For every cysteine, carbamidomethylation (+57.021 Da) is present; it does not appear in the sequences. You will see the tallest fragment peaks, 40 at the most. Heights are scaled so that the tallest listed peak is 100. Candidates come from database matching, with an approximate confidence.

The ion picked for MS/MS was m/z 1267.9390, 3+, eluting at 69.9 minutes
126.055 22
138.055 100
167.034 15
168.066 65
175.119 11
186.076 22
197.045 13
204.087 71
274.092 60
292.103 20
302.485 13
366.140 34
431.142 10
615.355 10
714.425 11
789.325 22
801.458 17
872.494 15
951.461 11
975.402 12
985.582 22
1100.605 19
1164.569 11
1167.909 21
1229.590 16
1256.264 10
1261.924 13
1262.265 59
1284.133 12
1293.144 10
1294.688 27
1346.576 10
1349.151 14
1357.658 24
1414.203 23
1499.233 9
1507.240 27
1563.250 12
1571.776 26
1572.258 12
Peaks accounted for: 175.119 = y1 +R | 615.355 = y5 | 714.425 = y6 +V | 801.458 = y7 +S | 872.494 = y8 +A | 985.582 = y9 +L | 1100.605 = y10 +D | 1294.688 = y12 +GH | 951.461 = y17++ | 1164.569 = y21++ | 1293.144 = y23++ +EK | 1357.658 = y24++ +E | 1414.203 = y25++ +I | 1507.240 = y26++ +W | 1229.590 = y32+++ | 431.142 = b4 | 789.325 = b7 +TKE | 975.402 = b8 +W | 1346.576 = b11 +IEE | 1284.133 = y23-H2O++ | 1349.151 = y24-NH3++ | 1563.250 = y27-NH3++ | 1261.924 = precursor-H2O+++ | 1262.265 = precursor-NH3+++
Putative IDs:
1. DADETKEWIEEKNQALNTDNYGHDLASVQALQR, probability 99%
Modifications: none; Chemical formula: C161H249N47O60; Mass error: +1.9 ppm; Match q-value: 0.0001; From protein: Spectrin alpha chain, non-erythrocytic 1 (SPTAN1, Q13813); Residues: 1241-1273; Protein's organism: Homo sapiens; Observed mass: 3800.795 Da

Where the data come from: Taxon: Homo sapiens. Digestion enzyme: trypsin. Instrument | Q Exactive.